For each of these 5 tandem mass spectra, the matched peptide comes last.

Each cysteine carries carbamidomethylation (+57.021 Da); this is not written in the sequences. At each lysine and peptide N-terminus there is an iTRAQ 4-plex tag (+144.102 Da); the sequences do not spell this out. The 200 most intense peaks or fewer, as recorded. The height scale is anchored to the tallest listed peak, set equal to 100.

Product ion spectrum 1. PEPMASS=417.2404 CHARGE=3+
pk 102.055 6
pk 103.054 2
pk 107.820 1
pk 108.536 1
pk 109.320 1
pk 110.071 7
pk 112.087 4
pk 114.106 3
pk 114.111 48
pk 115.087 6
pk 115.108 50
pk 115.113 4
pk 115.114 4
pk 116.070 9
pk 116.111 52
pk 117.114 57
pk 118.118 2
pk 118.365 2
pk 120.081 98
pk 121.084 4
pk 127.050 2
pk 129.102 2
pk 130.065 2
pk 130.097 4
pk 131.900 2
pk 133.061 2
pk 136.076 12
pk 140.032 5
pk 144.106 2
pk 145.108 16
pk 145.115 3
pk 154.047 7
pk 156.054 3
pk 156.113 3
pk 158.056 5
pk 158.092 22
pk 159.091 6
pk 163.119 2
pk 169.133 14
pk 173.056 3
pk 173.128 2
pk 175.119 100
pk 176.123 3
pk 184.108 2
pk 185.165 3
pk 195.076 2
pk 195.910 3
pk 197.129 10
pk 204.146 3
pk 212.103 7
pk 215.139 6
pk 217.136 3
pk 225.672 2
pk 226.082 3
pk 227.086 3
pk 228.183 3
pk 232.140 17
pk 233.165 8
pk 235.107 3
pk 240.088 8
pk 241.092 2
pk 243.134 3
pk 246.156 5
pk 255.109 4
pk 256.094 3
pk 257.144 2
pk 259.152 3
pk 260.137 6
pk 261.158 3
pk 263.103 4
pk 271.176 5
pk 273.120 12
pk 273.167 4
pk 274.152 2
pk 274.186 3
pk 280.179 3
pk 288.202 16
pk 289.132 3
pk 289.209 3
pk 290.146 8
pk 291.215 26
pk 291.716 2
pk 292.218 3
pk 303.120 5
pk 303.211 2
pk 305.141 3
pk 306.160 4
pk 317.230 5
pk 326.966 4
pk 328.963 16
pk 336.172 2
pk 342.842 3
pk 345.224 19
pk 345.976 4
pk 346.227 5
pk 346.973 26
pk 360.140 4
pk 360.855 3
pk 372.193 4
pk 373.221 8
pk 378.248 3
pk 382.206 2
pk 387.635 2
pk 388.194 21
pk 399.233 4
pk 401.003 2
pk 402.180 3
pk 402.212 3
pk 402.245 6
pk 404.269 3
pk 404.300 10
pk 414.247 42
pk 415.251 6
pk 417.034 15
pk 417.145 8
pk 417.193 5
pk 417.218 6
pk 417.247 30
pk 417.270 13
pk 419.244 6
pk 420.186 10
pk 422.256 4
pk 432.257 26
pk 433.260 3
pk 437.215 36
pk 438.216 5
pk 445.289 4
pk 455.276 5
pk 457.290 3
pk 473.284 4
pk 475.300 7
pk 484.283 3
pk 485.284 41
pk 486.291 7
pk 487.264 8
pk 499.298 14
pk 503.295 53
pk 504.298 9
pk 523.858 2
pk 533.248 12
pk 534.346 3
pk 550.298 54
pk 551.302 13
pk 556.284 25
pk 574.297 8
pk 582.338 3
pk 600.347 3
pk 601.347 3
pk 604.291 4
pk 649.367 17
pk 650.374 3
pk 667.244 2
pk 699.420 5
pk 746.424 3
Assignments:
mz,ion
175.12,y1+
290.15,y2+
437.22,y3+
550.30,y4+
649.37,y5+
746.42,y6+
232.14,b1+
345.22,b2+
432.26,b3+
503.30,b4+
600.35,b5+
699.42,b6+
158.09,y1-NH3+
273.12,y2-NH3+
420.19,y3-NH3+
414.25,b3-H2O+
485.28,b4-H2O+
582.34,b5-H2O+
204.15,a1+
317.23,a2+
475.30,a4+
169.13,int(PV-CO)
197.13,int(PV)
233.17,int(IF-CO)
235.11,int(FD-CO)
261.16,int(IF)
263.10,int(FD)
112.09,Imm-R-NH3
120.08,Imm-F
145.11,tag ion
114.11,tag reporter
114.11,tag reporter
115.11,tag reporter
115.11,tag reporter
115.11,tag reporter
116.11,tag reporter
117.11,tag reporter
118.12,tag reporter isotope
121.08,Imm-F isotope
176.12,y1+ isotope
346.23,b2+ isotope
415.25,b3-H2O+ isotope
433.26,b3+ isotope
438.22,y3+ isotope
486.29,b4-H2O+ isotope
504.30,b4+ isotope
551.30,y4+ isotope
601.35,b5+ isotope
650.37,y5+ isotope
Rank 1: SISAPVIFDR picked at isotope +1
Confidence: very high, 99%
Elemental formula: C54[13C]3H93N14[15N]O16
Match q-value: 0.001
Taxon: Mus musculus
Residues the ladder does not order: none

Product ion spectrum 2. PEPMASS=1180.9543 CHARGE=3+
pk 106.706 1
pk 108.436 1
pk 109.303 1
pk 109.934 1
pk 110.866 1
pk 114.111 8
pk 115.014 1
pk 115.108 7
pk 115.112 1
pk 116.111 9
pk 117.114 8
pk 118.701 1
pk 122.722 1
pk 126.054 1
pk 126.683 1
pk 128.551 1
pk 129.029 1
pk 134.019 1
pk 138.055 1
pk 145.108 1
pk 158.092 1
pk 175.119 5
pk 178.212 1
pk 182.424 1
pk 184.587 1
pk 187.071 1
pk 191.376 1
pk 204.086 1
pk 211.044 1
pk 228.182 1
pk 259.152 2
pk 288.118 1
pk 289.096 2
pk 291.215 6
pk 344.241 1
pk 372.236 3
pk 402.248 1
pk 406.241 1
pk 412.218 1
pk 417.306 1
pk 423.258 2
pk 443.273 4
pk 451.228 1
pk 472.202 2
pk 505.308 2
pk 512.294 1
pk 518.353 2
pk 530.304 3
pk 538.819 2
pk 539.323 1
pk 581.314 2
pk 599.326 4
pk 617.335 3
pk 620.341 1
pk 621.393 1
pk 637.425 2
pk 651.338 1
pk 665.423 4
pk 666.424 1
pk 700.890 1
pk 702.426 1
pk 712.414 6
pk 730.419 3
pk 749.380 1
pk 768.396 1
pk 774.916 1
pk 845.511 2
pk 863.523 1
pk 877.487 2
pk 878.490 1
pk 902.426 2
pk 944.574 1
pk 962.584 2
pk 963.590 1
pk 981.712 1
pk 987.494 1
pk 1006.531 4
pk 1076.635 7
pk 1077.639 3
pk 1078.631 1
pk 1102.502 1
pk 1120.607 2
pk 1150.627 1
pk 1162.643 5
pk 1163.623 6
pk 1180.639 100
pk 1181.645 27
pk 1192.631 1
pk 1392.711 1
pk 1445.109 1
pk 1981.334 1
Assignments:
mz,ion
291.22,y1+
406.24,y2+
505.31,y3+
620.34,y4+
749.38,y5+
1192.63,y8+
1392.71,y10+
417.31,b1+
518.35,b2+
665.42,b3+
863.52,b5+
962.58,b6+
1076.64,b7+
538.82,b7++
845.51,b5-H2O+
423.26,b5-H2O++
944.57,b6-H2O+
530.30,b7-NH3++
700.89,b11-H2O++
637.43,a3+
288.12,int(TGE)
412.22,int(PTVN)
472.20,int(PSTGE)
145.11,tag ion
114.11,tag reporter
115.11,tag reporter
115.11,tag reporter
116.11,tag reporter
117.11,tag reporter
539.32,b7++ isotope
666.42,b3+ isotope
963.59,b6+ isotope
1077.64,b7+ isotope
Rank 1: KTFPTVNPSTGEVICQVAEGNKEDVDK picked at isotope +2
Confidence: high, 90%
Other possibilities: KTFPTVNPSTGEVICQ(deam)VAEGNKEDVDK picked at isotope +1 (very low, 10%)
Elemental formula: C142[13C]12H252N38[15N]4O50S
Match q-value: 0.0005
Taxon: Mus musculus
Residues the ladder does not order: P4-T5, P8-V17, A18-E19, G20-K22

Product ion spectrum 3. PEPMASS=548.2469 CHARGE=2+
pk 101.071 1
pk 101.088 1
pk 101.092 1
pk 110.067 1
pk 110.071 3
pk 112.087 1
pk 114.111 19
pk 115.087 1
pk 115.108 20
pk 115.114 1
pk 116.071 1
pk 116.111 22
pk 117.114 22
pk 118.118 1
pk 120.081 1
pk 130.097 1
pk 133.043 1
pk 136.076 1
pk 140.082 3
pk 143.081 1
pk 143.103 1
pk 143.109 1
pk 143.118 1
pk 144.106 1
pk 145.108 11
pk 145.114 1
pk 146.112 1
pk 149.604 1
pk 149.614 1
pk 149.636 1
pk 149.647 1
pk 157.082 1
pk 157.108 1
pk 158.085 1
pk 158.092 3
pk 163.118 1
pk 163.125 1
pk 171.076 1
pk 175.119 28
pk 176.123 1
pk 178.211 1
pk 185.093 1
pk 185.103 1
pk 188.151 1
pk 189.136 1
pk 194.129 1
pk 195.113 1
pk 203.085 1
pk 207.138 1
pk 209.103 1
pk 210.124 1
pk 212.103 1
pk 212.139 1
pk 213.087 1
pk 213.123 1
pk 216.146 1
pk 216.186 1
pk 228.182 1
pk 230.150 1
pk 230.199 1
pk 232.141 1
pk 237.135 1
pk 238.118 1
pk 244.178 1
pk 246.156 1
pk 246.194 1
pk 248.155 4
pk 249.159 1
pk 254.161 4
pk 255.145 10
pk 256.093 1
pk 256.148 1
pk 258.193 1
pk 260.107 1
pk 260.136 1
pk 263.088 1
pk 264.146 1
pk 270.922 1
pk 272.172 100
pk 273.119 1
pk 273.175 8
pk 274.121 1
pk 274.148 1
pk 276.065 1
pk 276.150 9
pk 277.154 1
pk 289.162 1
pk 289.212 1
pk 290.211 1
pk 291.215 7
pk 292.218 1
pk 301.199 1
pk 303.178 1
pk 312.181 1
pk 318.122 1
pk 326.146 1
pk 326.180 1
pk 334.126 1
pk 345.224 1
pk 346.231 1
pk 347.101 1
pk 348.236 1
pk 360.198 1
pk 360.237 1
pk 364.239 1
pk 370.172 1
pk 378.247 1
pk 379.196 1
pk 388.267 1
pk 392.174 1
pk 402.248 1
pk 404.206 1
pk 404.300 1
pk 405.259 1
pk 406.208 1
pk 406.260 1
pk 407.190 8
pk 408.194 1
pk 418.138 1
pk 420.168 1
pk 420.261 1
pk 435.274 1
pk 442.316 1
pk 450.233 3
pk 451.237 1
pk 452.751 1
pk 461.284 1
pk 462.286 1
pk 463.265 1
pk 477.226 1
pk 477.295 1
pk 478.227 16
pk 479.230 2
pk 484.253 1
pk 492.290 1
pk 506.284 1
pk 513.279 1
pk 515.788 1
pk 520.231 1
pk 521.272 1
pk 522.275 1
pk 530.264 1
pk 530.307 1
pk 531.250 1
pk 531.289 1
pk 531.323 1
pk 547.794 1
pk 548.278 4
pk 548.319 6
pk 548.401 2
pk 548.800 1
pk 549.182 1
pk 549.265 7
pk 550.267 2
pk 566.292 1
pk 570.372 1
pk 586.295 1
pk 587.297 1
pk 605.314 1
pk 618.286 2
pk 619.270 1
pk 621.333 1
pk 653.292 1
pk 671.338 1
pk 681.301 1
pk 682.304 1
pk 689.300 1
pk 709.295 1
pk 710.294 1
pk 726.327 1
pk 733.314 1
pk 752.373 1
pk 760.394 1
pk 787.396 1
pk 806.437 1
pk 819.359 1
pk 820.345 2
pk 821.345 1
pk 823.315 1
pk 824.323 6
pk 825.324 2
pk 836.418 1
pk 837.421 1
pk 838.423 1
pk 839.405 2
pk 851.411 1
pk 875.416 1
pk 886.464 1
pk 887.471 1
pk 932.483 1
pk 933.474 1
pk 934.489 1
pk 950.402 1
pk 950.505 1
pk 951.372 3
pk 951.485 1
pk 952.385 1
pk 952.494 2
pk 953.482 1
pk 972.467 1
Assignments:
mz,ion
175.12,y1+
272.17,y2+
274.12,y4++
689.30,y6+
820.35,y7+
276.15,b1+
407.19,b2+
478.23,b3+
709.30,b5+
824.32,b6+
157.11,y1-H2O+
158.09,y1-NH3+
254.16,y2-H2O+
255.15,y2-NH3+
370.17,y3-NH3+
531.25,b4-H2O+
248.16,a1+
379.20,a2+
450.23,a3+
681.30,a5+
115.09,int(AA-CO)
143.08,int(AA)
185.09,int(DP-CO)
203.09,int(MA)
213.09,int(DP)
276.07,int(CD)
347.10,int(ACD)
418.14,int(AACD)
112.09,Imm-R-NH3
133.04,Imm-C(cam)
145.11,tag ion
114.11,tag reporter
115.11,tag reporter
115.11,tag reporter
116.11,tag reporter
117.11,tag reporter
118.12,tag reporter isotope
146.11,tag ion isotope
176.12,y1+ isotope
249.16,a1+ isotope
256.15,y2-NH3+ isotope
273.18,y2+ isotope
277.15,b1+ isotope
408.19,b2+ isotope
451.24,a3+ isotope
479.23,b3+ isotope
682.30,a5+ isotope
710.29,b5+ isotope
821.35,y7+ isotope
825.32,b6+ isotope
Rank 1: MMAACDPR
Confidence: very high, 99%
Elemental formula: C40[13C]3H74N13[15N]O13S3
Precursor mass error: -0.0 ppm
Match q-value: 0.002
Specificity: one end was not made by the enzyme
Residues the ladder does not order: none

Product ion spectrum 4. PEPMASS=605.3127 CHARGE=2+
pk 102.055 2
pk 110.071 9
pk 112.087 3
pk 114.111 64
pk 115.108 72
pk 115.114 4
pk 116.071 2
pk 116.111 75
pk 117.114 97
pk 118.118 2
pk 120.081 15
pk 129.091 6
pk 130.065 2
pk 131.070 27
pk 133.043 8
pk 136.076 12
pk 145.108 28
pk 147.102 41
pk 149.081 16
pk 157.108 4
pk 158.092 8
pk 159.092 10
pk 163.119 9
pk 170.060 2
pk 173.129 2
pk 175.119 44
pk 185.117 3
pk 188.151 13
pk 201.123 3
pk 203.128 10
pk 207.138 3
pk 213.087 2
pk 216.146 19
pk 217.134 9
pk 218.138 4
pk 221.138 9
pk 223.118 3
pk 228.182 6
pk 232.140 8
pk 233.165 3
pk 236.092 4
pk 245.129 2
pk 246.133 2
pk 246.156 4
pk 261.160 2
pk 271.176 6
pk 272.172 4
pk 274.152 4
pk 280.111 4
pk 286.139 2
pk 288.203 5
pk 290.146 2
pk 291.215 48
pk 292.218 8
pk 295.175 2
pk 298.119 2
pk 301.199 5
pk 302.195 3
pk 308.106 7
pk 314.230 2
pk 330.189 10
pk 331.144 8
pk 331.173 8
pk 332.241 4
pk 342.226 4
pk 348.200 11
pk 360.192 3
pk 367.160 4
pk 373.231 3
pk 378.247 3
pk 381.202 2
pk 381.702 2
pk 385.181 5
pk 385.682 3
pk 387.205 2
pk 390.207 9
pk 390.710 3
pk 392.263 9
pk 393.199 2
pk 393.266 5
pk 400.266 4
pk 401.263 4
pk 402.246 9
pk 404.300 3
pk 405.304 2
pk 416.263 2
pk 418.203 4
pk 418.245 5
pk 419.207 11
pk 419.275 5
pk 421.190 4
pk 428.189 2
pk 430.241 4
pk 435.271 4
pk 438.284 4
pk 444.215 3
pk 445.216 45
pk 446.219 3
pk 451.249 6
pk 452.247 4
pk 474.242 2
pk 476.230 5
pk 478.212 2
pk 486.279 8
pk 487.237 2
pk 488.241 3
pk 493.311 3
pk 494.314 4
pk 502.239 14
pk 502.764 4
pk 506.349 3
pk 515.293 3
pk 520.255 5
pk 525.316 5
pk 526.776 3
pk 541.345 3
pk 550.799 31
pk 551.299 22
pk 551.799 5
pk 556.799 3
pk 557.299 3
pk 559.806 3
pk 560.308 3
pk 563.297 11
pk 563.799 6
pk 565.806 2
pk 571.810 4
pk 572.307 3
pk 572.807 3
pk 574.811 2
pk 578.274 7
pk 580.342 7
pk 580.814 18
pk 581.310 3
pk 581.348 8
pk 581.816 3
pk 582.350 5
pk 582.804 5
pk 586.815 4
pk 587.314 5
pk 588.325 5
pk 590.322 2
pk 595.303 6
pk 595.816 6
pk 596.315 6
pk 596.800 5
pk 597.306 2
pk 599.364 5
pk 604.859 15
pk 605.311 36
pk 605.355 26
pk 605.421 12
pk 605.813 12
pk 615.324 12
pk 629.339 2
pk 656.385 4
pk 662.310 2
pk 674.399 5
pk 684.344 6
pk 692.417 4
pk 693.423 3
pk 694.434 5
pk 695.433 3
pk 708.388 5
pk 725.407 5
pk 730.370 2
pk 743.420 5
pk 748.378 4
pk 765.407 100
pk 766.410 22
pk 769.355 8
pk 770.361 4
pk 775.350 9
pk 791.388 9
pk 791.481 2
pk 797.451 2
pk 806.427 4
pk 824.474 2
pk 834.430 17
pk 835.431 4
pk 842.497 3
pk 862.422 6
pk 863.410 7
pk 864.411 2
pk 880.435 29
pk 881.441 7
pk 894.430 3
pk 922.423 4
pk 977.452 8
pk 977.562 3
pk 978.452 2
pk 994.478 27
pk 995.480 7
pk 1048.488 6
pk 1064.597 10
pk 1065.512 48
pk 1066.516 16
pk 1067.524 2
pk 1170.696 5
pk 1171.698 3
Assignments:
mz,ion
175.12,y1+
288.20,y2+
435.27,y3+
595.30,y4+
708.39,y5+
765.41,y6+
880.44,y7+
994.48,y8+
216.15,b1+
330.19,b2+
445.22,b3+
502.24,b4+
615.32,b5+
775.35,b6+
922.42,b7+
157.11,y1-H2O+
158.09,y1-NH3+
271.18,y2-NH3+
418.25,y3-NH3+
578.27,y4-NH3+
748.38,y6-NH3+
863.41,y7-NH3+
977.45,y8-NH3+
428.19,b3-NH3+
188.15,a1+
302.20,a2+
474.24,a4+
894.43,a7+
596.80,p-NH3++
605.31,p++
286.14,int(N(deam)GI)
331.14,int(GIC)
421.19,int(ICF)
478.21,int(GICF)
112.09,Imm-R-NH3
120.08,Imm-F
133.04,Imm-C(cam)
145.11,tag ion
114.11,tag reporter
115.11,tag reporter
115.11,tag reporter
116.11,tag reporter
117.11,tag reporter
118.12,tag reporter isotope
446.22,b3+ isotope
597.31,p-NH3++ isotope
605.81,p++ isotope
766.41,y6+ isotope
864.41,y7-NH3+ isotope
881.44,y7+ isotope
978.45,y8-NH3+ isotope
995.48,y8+ isotope
Rank 1: ANN(deam)GICFLR
Confidence: very high, 99%
Elemental formula: C49[13C]3H84N15[15N]O15S
Precursor mass error: +1.2 ppm
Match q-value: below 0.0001
Taxon: Mus musculus
Residues the ladder does not order: none

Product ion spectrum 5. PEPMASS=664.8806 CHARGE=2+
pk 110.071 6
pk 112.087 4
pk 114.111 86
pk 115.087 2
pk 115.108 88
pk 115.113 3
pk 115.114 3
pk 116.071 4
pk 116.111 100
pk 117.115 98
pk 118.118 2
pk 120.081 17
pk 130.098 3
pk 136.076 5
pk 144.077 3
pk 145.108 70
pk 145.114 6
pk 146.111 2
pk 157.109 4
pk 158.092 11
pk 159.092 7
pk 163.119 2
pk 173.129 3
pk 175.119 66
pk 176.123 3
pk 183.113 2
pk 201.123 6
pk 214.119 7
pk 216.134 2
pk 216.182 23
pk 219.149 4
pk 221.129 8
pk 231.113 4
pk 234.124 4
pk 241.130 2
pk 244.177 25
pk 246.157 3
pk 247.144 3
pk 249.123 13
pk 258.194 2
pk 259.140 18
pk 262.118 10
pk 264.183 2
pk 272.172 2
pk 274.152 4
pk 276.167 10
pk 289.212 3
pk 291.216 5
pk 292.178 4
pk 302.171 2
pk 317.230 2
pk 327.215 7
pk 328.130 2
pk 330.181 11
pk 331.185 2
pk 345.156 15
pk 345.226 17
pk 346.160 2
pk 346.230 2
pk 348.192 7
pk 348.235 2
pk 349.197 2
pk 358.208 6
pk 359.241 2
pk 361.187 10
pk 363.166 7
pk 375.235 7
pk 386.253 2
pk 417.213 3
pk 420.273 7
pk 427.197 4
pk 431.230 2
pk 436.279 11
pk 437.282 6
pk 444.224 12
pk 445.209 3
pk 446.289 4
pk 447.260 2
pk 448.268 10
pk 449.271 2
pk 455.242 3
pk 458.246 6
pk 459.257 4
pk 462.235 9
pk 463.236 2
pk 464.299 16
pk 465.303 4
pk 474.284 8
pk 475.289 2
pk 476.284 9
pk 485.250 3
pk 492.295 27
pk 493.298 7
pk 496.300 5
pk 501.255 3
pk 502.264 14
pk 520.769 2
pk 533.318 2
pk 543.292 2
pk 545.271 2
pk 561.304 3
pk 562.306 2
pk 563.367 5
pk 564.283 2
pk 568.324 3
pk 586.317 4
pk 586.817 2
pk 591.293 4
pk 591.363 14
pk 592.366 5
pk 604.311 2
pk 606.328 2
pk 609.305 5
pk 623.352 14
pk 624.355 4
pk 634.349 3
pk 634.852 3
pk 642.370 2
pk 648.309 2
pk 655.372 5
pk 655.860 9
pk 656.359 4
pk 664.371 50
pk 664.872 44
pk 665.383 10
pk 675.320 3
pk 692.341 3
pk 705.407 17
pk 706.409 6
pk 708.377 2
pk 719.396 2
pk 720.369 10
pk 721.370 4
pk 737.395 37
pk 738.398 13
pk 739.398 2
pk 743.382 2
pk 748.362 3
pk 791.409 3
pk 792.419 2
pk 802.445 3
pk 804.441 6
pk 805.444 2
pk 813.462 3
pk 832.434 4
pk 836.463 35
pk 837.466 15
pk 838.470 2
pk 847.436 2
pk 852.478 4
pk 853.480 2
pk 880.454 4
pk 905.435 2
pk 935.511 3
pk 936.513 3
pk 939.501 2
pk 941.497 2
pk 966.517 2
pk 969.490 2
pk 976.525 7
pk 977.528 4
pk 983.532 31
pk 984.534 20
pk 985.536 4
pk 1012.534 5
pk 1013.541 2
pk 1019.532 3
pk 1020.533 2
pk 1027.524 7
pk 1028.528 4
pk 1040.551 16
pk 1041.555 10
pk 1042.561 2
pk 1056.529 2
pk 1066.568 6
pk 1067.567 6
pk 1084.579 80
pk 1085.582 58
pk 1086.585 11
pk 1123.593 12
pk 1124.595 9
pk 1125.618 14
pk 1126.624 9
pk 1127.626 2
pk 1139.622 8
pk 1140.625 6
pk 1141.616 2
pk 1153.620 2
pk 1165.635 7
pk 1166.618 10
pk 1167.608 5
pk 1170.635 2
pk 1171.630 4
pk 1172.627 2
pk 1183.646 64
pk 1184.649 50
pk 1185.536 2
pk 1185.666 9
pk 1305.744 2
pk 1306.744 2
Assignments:
mz,ion
175.12,y1+
276.17,y2+
375.24,y3+
476.28,y4+
623.35,y5+
737.40,y6+
836.46,y7+
983.53,y8+
1084.58,y9+
244.18,b1+
345.23,b2+
492.30,b3+
591.36,b4+
705.41,b5+
852.48,b6+
157.11,y1-H2O+
158.09,y1-NH3+
259.14,y2-NH3+
358.21,y3-NH3+
459.26,y4-NH3+
606.33,y5-NH3+
720.37,y6-NH3+
1066.57,y9-H2O+
327.22,b2-H2O+
474.28,b3-H2O+
935.51,b7-H2O+
216.18,a1+
317.23,a2+
464.30,a3+
563.37,a4+
655.37,p-H2O++
655.86,p-NH3++
173.13,int(TV-CO)
183.11,int(TV-H2O)
201.12,int(TV)
214.12,int(VN)
219.15,int(FV-CO)
221.13,int(TF-CO)
231.11,int(TF-H2O)
234.12,int(NF-CO)
247.14,int(FV)
249.12,int(TF)
262.12,int(NF)
302.17,int(TVT)
330.18,int(TFV-H2O)
345.16,int(NFT-H2O)
348.19,int(TFV)
361.19,int(FVN)
363.17,int(NFT)
462.24,int(TFVN)
112.09,Imm-R-NH3
120.08,Imm-F
145.11,tag ion
114.11,tag reporter
115.11,tag reporter
115.11,tag reporter
115.11,tag reporter
116.11,tag reporter
117.12,tag reporter
118.12,tag reporter isotope
146.11,tag ion isotope
176.12,y1+ isotope
331.19,int(TFV-H2O) isotope
346.16,int(NFT-H2O) isotope
346.23,b2+ isotope
349.20,int(TFV) isotope
463.24,int(TFVN) isotope
465.30,a3+ isotope
475.29,b3-H2O+ isotope
493.30,b3+ isotope
592.37,b4+ isotope
624.36,y5+ isotope
656.36,p-NH3++ isotope
706.41,b5+ isotope
721.37,y6-NH3+ isotope
738.40,y6+ isotope
739.40,y6+ 2nd isotope
837.47,y7+ isotope
838.47,y7+ 2nd isotope
853.48,b6+ isotope
936.51,b7-H2O+ isotope
984.53,y8+ isotope
985.54,y8+ 2nd isotope
1067.57,y9-H2O+ isotope
1085.58,y9+ isotope
1086.59,y9+ 2nd isotope
Rank 1: VTFVNFTVTR picked at isotope +1
Confidence: very high, 99%
Elemental formula: C59[13C]3H98N15[15N]O16
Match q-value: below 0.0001
Taxon: Mus musculus
Residues the ladder does not order: none

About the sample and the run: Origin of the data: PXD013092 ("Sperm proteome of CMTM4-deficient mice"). The sample material stems from Mus musculus. Proteins were cut into peptides with trypsin. The peptides were measured on Q Exactive.